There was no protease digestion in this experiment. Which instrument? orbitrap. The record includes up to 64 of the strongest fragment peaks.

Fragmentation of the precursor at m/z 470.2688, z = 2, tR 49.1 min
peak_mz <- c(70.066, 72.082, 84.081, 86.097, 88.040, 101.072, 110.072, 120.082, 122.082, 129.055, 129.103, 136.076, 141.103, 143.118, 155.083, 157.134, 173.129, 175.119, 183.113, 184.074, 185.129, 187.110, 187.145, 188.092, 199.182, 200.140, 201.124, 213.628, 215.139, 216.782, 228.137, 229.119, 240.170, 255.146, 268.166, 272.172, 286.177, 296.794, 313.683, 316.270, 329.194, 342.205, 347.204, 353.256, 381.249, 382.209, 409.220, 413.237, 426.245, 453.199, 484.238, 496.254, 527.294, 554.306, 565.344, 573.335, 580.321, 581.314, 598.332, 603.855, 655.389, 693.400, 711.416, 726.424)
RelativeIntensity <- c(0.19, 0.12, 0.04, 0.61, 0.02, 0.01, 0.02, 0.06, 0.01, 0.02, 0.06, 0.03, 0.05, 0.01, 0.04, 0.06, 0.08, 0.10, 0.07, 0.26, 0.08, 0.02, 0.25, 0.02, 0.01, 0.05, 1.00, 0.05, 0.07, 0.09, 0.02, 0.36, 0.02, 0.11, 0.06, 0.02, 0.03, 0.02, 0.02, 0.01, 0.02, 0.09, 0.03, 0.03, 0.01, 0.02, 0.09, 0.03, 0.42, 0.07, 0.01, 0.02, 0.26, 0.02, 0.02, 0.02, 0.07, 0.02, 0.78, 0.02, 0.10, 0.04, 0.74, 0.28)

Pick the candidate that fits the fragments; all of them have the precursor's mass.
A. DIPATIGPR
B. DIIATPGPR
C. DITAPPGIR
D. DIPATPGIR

Choice B, DIIATPGPR. Matched b and y ions stand at 5 for A, 11 for B, 3 for C and 3 for D.

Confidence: 99%
Fragment ions:
- y1, 175.119
- y2, 272.172
- y3, 329.194
- y4, 426.245
- y4++, 213.628
- y5, 527.294
- y6, 598.332
- y7, 711.416
- b2, 229.119
- b3, 342.205
- b4, 413.237
- y2-NH3, 255.146
- y4-NH3, 409.220
- y6-H2O, 580.321
- y7-H2O, 693.400
- y7-H2O++, 347.204
- a1, 88.040
- a2, 201.124
- internal-PG, 155.083
- internal-IA-CO, 157.134
- internal-IA, 185.129
- internal-IAT-H2O, 268.166
- internal-IAT, 286.177
- Imm-P, 70.066
- Imm-L/I, 86.097